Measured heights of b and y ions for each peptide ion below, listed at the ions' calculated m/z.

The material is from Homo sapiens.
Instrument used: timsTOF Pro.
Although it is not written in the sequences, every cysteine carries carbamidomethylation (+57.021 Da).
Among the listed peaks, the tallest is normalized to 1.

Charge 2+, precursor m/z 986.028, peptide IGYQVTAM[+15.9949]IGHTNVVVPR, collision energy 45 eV
(272.172, 1.000) y2; (371.240, 0.562) y3;
(462.235, 0.742) b4; (470.309, 0.281) y4;
(561.303, 0.955) b5; (569.377, 0.371) y5;
(662.351, 0.292) b6; (683.420, 0.596) y6;
(733.388, 0.405) b7; (784.468, 0.641) y7;
(880.423, 0.540) b8; (921.526, 0.494) y8;
(978.548, 0.843) y9; (993.507, 0.540) b9;
(1050.529, 0.225) b10; (1091.632, 0.517) y10;
(1187.588, 0.494) b11; (1238.667, 0.528) y11;
(1309.704, 0.652) y12; (1410.752, 0.382) y13;
(1699.884, 0.146) b16

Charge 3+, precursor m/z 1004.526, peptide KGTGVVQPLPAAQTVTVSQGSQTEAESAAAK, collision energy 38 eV
(218.150, 0.553) y2; (289.187, 0.947) y3;
(360.224, 0.509) y4; (443.261, 0.412) b5;
(447.256, 0.211) y5; (524.811, 0.105) b11++;
(542.330, 0.877) b6; (560.330, 0.456) b12++;
(576.299, 0.430) y6; (624.359, 0.474) b13++;
(639.302, 0.544) y13++; (647.336, 0.263) y7;
(670.388, 0.982) b7; (674.883, 0.526) b14++;
(682.818, 1.000) y14++; (724.417, 0.842) b15++;
(732.352, 0.518) y15++; (767.441, 0.482) b8;
(774.941, 0.377) b16++; (776.378, 0.228) y8;
(782.876, 0.386) y16++; (824.475, 0.316) b17++;
(867.991, 0.763) b18++; (877.426, 0.667) y9;
(880.525, 0.342) b9; (932.020, 0.667) b19++;
(960.531, 0.605) b20++; (1004.047, 0.860) b21++;
(1005.485, 0.456) y10; (1048.615, 0.211) b11;
(1068.076, 0.342) b22++; (1092.517, 0.491) y11;
(1118.600, 0.088) b23++; (1119.652, 0.447) b12;
(1149.538, 0.886) y12; (1171.595, 0.456) y24++;
(1183.122, 0.096) b24++; (1277.597, 0.342) y13;
(1283.161, 0.228) b26++; (1362.196, 0.456) b28++;
(1363.204, 0.491) y28++; (1364.629, 0.088) y14;
(1397.714, 0.693) b29++; (1433.233, 0.237) b30++;
(1447.827, 0.202) b15; (1463.697, 0.202) y15

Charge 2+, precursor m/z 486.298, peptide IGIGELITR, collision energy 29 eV
(276.167, 0.292) y2; (470.261, 0.608) b5;
(502.335, 0.469) y4; (631.377, 0.246) y5;
(688.399, 1.000) y6; (801.483, 0.254) y7;
(858.504, 0.892) y8

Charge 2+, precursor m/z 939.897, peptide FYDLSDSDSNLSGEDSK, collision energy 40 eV
(234.145, 0.753) y2; (311.139, 0.562) b2;
(349.172, 0.918) y3; (426.166, 0.753) b3;
(478.214, 0.671) y4; (535.236, 0.644) y5;
(539.250, 0.562) b4; (622.268, 1.000) y6;
(626.282, 0.397) b5; (735.352, 0.411) y7;
(741.309, 0.808) b6; (828.341, 0.589) b7;
(849.395, 0.658) y8; (936.427, 0.589) y9;
(1030.400, 0.137) b9; (1051.454, 0.301) y10;
(1138.486, 0.589) y11; (1144.443, 0.521) b10;
(1253.513, 0.521) y12; (1257.527, 0.370) b11;
(1340.545, 0.164) y13; (1344.559, 0.370) b12;
(1453.629, 0.301) y14

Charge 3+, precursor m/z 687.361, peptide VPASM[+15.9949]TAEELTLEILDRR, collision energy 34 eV
(197.128, 0.448) b2; (268.166, 1.000) b3;
(331.220, 0.313) y2; (336.711, 0.373) y5++;
(355.198, 0.279) b4; (401.233, 0.398) y6++;
(508.298, 0.373) y8++; (559.331, 0.234) y4;
(564.840, 0.522) y9++; (629.362, 0.363) y10++;
(672.415, 0.179) y5; (693.883, 0.443) y11++;
(729.402, 0.502) y12++; (779.925, 0.622) y13++;
(801.458, 0.134) y6; (803.360, 0.055) b8;
(853.443, 0.179) y14++; (896.959, 0.254) y15++;
(914.542, 0.189) y7; (932.403, 0.249) b9;
(932.478, 0.577) y16++; (981.004, 0.279) y17++;
(1015.589, 0.124) y8

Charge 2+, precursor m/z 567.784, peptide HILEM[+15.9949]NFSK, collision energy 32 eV
(234.145, 0.310) y2; (251.150, 0.161) b2;
(364.234, 0.195) b3; (381.213, 0.546) y3;
(493.277, 0.391) b4; (495.256, 0.448) y4;
(640.312, 0.919) b5; (642.292, 0.753) y5;
(754.355, 0.494) b6; (771.334, 0.276) y6;
(884.418, 1.000) y7; (901.424, 0.126) b7;
(988.456, 0.270) b8; (997.502, 0.448) y8

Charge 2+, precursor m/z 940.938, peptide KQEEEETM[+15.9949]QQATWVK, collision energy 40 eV
(246.181, 0.794) y2; (257.161, 1.000) b2;
(386.203, 0.353) b3; (432.261, 0.676) y3;
(515.246, 0.882) b4; (533.308, 0.750) y4;
(604.345, 0.721) y5; (644.289, 0.971) b5;
(732.404, 0.779) y6; (773.331, 1.000) b6;
(860.462, 0.412) y7; (874.379, 0.750) b7;
(1108.546, 0.882) y9; (1149.473, 0.147) b9;
(1237.588, 0.632) y10; (1277.531, 0.721) b10;
(1348.568, 0.647) b11; (1366.631, 0.338) y11;
(1449.616, 0.368) b12; (1495.673, 0.676) y12

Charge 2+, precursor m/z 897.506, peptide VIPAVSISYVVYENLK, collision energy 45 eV
(213.160, 1.000) b2; (310.213, 0.819) b3;
(374.240, 0.787) y3; (381.250, 0.627) b4;
(480.318, 0.266) b5; (503.282, 0.106) y4;
(666.346, 0.873) y5; (765.414, 0.851) y6;
(767.466, 0.606) b8; (864.483, 0.851) y7;
(1027.546, 0.404) y8; (1114.578, 0.404) y9;
(1227.662, 0.330) y10; (1314.694, 0.106) y11;
(1413.762, 0.883) y12; (1484.800, 0.542) y13

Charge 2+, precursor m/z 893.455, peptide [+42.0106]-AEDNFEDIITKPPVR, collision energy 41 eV
(358.124, 0.655) b3; (371.240, 0.471) y3;
(468.293, 1.000) y4; (472.167, 0.529) b4;
(596.388, 0.322) y5; (619.236, 0.931) b5;
(697.436, 0.138) y6; (748.278, 0.276) b6;
(810.520, 0.816) y7; (863.305, 0.793) b7;
(923.604, 0.506) y8; (976.389, 0.253) b8;
(1038.631, 0.115) y9; (1167.673, 0.874) y10;
(1190.521, 0.414) b10; (1314.742, 0.747) y11

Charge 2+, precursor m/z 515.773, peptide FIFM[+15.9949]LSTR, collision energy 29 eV
(261.160, 0.176) b2; (276.167, 0.125) y2;
(363.199, 0.237) y3; (408.228, 0.128) b3;
(476.283, 0.237) y4; (555.264, 0.228) b4;
(623.318, 0.486) y5; (755.380, 0.134) b6;
(770.387, 1.000) y6; (883.471, 0.243) y7

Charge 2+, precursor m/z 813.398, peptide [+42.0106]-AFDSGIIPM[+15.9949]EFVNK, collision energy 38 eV
(261.123, 0.187) b2; (261.156, 0.104) y2;
(360.224, 0.231) y3; (376.150, 0.584) b3;
(463.182, 0.322) b4; (507.293, 0.124) y4;
(520.204, 0.731) b5; (633.288, 0.775) b6;
(636.335, 0.022) y5; (746.372, 0.131) b7;
(783.371, 0.100) y6; (843.425, 0.067) b8;
(880.423, 1.000) y7; (993.507, 0.193) y8;
(1106.591, 0.104) y9; (1163.613, 0.107) y10;
(1250.645, 0.156) y11; (1365.672, 0.027) y12

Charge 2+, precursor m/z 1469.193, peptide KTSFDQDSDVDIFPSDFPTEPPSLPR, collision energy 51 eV
(385.256, 0.147) y3; (579.277, 0.280) b5;
(666.393, 0.480) y6; (795.436, 0.667) y7;
(822.363, 1.000) b7; (1024.422, 0.333) b9;
(1140.605, 0.173) y10; (1439.717, 0.160) y13

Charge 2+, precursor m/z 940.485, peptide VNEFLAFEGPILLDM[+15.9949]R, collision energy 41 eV
(322.154, 0.442) y2; (343.161, 0.779) b3;
(437.181, 0.564) y3; (490.230, 0.521) b4;
(550.265, 0.380) y4; (603.314, 0.792) b5;
(663.349, 0.417) y5; (674.351, 0.804) b6;
(821.419, 0.399) b7; (873.486, 0.601) y7;
(930.508, 1.000) y8; (950.462, 0.092) b8;
(1007.483, 0.129) b9; (1059.550, 0.123) y9;
(1206.619, 0.368) y10; (1217.620, 0.227) b11;
(1277.656, 0.061) y11; (1330.704, 0.153) b12;
(1390.740, 0.196) y12

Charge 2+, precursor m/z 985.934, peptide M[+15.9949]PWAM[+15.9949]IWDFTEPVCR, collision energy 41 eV
(335.150, 0.783) y2; (431.175, 0.494) b3;
(502.212, 0.603) b4; (531.271, 0.879) y4;
(649.247, 0.265) b5; (660.313, 0.289) y5;
(761.361, 1.000) y6; (762.331, 0.988) b6;
(908.429, 0.458) y7; (948.411, 0.265) b7;
(1023.456, 0.374) y8; (1209.536, 0.650) y9;
(1210.506, 0.578) b9; (1540.692, 0.277) y12